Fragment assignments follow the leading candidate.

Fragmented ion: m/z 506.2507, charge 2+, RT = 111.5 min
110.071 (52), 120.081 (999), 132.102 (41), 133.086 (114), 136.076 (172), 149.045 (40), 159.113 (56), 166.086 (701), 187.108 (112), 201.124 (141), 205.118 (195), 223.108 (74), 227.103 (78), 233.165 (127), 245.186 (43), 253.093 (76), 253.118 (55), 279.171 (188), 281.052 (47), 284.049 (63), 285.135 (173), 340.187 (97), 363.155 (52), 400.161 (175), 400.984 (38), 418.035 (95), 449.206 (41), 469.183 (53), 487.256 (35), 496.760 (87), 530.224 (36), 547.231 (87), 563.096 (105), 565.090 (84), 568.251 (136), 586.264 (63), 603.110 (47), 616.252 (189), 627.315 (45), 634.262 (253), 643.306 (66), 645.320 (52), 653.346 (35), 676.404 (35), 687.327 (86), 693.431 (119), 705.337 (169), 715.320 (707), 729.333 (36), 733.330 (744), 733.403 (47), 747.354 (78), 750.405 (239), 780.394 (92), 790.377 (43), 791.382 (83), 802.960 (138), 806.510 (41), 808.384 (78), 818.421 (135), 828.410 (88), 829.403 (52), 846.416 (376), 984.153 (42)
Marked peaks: 110.071 = imm H, 120.081 = imm F, 159.113 = int. SV-28, 166.086 = y1, 187.108 = int. SV, 253.093 = int. HD, 279.171 = y2, 285.135 = b2, 400.161 = b3, 449.206 = int. DFSV, 547.231 = b4, 616.252 = b5-18, 634.262 = b5, 705.337 = a6, 715.320 = b6-18, 733.330 = b6, 818.421 = a7, 828.410 = b7-18, 846.416 = b7
Possible peptides:
- FHDFSVLF | 99%
Elemental formula: C51H66N10O12 | Cleavages seen: 6 of 7 | Protein match: VPS35 endosomal protein-sorting factor-like (VPS35L, Q7Z3J2) | Stretches of unproven order: F1-H2

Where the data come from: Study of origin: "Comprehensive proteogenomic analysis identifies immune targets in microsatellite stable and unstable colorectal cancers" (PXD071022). organism=Homo sapiens. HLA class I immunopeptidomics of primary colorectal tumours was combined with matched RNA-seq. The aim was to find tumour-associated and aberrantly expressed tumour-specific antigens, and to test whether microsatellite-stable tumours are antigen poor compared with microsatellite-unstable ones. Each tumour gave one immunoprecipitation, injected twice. Conditions of this sample: material: primary tumor tissue (colon); clinical group: colorectal adenocarcinoma; extract: HLA class I peptides (W6/32 immunoprecipitation). Keep in mind that nobody digested this sample with a protease before measuring it. The mass spectrometer used for acquisition was Orbitrap Ascend.